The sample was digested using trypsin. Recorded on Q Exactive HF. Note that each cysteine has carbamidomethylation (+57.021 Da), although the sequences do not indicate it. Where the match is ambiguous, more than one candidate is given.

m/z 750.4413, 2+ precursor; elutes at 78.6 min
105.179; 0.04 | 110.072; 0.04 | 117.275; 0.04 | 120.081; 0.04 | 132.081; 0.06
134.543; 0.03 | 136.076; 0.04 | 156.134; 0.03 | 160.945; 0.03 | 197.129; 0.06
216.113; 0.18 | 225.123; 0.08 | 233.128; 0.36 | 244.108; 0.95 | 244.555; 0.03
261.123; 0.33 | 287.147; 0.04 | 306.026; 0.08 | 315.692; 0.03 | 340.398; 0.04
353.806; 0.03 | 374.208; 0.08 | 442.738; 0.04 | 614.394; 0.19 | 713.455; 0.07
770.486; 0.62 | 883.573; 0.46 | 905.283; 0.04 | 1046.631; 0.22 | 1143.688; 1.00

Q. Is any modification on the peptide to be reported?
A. No modifications to list.

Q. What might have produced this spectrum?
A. {"GWLPYLGVVLNLR": "99%"}

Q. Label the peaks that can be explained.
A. immonium Y = 136.076 | a(2) = 216.113 | int PY-CO = 233.128 | b(2) = 244.108 | int PY = 261.123 | int LPY = 374.208 | y(5) = 614.394 | y(6) = 713.455 | y(7) = 770.486 | y(8) = 883.573 | y(9) = 1046.631 | y(10) = 1143.688

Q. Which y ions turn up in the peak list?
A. y5, y6, y7, y8, y9 and y10.

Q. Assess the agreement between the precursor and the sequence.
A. Theoretical m/z = 750.4403, thus error = +1.4 ppm.

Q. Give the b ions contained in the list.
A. b2.

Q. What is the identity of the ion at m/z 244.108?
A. You are looking at b(2) at m/z 244.108, which corresponds to the first 2 residues (GW), charge 1+.